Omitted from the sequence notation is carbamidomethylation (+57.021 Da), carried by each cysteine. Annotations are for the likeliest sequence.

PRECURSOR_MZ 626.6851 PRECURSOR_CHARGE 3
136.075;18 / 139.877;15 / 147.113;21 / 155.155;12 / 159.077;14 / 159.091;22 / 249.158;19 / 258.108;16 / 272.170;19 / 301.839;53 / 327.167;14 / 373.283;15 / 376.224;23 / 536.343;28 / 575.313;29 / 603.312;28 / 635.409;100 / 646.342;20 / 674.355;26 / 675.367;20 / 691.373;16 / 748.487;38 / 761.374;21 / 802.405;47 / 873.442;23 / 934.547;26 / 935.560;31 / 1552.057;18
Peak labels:
* 136.075 = immonium Y
* 147.113 = y1
* 258.108 = AAD internal
* 327.167 = PTQ internal
* 373.283 = y3
* 376.224 = LVY internal
* 536.343 = y4
* 575.313 = a5
* 603.312 = b5
* 635.409 = y5
* 674.355 = b6
* 748.487 = y6
* 802.405 = b7
* 873.442 = b8
* 934.547 = y8
Leading candidate: YPTQLAQAADALVYLLK - 99%
Chemical formula: C88H140N20O25
Theoretical neutral mass: 1877.0299 Da
Error: +1.9 ppm
Share of listed intensity explained: 62%
Bonds covered: 10 of 16

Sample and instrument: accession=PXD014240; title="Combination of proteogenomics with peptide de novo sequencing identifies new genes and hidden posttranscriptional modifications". Taxon: Sordaria macrospora. Sample conditions: strain: R19027 (wild type); genotype: wild type; genome: PRJNA391581; material: mycelium; time: 7 days; medium: BMM liquid medium; method: trypsin digestion, pH 8. Proteolytic enzyme: trypsin.